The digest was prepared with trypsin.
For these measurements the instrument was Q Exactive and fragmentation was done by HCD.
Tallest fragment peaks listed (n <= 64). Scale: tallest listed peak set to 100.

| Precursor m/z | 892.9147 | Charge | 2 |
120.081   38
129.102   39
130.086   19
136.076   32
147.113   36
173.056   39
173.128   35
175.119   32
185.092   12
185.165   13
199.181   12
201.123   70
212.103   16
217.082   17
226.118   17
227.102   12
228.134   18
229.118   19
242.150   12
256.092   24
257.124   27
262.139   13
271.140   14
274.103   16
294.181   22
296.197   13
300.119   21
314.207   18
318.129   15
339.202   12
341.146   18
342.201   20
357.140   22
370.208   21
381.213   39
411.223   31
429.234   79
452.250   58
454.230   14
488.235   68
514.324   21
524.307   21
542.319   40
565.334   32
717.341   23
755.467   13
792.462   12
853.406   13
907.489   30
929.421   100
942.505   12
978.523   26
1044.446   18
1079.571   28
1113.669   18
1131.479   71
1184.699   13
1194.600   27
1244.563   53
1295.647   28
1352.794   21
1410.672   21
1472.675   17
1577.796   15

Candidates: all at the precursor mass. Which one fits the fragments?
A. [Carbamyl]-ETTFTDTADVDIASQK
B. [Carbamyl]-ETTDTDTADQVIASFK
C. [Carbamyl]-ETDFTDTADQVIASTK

B fits best. Match counts for b and y ions: 4 for A, 14 for B and 3 for C.

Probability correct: 90%
Matched peaks:
y_4: 452.250
y_1-H2O: 129.102
y_3: 381.213
b_1: 173.056
imm F: 120.081
y_1: 147.113
y_5: 565.334
y_8: 907.489
y_12: 1295.647
y_10: 1079.571
y_11: 1194.600
y_9: 978.523
b_2-H2O: 256.092
b_3-H2O: 357.140
y_2: 294.181
y_13: 1410.672
int. TTD-H2O: 300.119
y_1-NH3: 130.086
b_2: 274.103
int. TTD: 318.129
y_7: 792.462